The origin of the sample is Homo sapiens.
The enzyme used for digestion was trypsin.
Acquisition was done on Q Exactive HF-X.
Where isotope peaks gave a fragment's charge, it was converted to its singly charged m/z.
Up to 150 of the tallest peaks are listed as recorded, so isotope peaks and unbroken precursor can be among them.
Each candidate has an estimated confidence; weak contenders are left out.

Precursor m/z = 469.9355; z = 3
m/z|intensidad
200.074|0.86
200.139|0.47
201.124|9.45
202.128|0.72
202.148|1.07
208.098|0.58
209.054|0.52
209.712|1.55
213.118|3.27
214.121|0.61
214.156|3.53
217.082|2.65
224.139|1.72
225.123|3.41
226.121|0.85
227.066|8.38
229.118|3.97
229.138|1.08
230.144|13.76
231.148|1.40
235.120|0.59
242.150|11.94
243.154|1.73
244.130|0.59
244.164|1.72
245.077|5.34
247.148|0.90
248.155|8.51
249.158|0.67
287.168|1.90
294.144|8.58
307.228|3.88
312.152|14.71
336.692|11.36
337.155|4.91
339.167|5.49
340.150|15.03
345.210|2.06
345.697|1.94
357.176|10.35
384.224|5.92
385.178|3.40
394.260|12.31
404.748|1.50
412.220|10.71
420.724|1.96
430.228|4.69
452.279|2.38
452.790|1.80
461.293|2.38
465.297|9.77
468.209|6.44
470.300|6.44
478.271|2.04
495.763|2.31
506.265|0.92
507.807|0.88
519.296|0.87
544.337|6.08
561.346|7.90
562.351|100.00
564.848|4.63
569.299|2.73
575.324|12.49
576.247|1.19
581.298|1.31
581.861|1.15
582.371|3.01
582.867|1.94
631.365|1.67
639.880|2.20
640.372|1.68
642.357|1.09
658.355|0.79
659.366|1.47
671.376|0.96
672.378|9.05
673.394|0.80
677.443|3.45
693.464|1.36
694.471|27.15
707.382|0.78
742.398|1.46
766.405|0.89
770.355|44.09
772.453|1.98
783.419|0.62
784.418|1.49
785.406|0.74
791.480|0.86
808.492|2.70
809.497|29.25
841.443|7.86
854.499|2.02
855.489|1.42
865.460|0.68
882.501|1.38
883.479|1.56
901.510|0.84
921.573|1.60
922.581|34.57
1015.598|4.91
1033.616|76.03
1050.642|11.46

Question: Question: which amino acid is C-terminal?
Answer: The residue is lysine (K).

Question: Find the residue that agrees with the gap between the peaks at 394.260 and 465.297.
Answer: The residue mass of alanine (A) is 71.037, which matches the gap of 71.037.

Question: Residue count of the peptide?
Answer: Its length is 13 residues.

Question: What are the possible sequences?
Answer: EDLQLDK[+4.0251]PASGVK[+4.0251]
Match confidence: near certain

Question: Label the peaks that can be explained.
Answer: 307.228 y3, 394.260 y4, 465.297 y5, 562.351 y6, 694.471 y7, 809.497 y8, 922.581 y9, 1050.642 y10, 582.371 y11++, 639.880 y12++, 245.077 b2, 544.337 y6-H2O, 677.443 y7-NH3, 791.480 y8-H2O, 452.790 y9-H2O++, 1033.616 y10-NH3, 631.365 y12-NH3++, 227.066 b2-H2O, 340.150 b3-H2O, 468.209 b4-H2O, 581.298 b5-H2O, 217.082 a2, 201.124 DL-CO internal, 214.156 LQ-CO internal, 226.121 SGV-H2O internal, 229.118 DL internal, 242.150 LQ internal, 244.130 SGV internal, 248.155 DK[+4.0251] internal, 345.210 DK[+4.0251]P internal, 357.176 DLQ internal, 412.220 PASGV internal, 202.128 DL-CO internal 13C, 243.154 LQ internal 13C, 249.158 DK[+4.0251] internal 13C, 582.867 y11++ 13C, 640.372 y12++ 13C

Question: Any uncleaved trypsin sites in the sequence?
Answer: None.